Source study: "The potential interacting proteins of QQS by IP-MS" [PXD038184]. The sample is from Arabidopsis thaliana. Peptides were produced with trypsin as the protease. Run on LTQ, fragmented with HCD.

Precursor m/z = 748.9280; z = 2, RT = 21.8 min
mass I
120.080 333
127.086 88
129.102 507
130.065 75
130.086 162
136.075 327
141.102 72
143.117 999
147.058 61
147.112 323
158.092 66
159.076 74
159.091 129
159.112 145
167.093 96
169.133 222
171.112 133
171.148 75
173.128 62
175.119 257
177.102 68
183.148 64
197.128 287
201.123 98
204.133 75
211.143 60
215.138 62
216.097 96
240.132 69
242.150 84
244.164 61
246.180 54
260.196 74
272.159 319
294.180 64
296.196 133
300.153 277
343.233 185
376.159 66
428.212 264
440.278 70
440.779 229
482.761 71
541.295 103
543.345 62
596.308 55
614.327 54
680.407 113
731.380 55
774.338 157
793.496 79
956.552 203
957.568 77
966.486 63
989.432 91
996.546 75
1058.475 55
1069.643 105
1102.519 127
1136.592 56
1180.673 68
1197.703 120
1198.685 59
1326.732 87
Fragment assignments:
147.11 y1
246.18 y2
343.23 y3
543.35 y5
680.41 y6
793.50 y7
956.55 y8
1069.64 y9
1197.70 y10
1326.73 y11
171.11 b1
300.15 b2
428.21 b3
541.30 b4
129.10 y1-H2O
130.09 y1-NH3
1180.67 y10-NH3
143.12 a1
272.16 a2
169.13 internal PV-CO
173.13 internal SL-CO
183.15 internal LP-CO
197.13 internal PV
201.12 internal SL
211.14 internal LP
242.15 internal QI
136.08 imm. Y
Peptide call: [Carbamidomethyl]-IEQIYLHSLPVK, probability 0.60; or [Carbamidomethyl]-LEQIYLHSLPVK, probability 0.25
I/L variants: identical fragment masses.
Precursor neutral mass: 1495.841 Da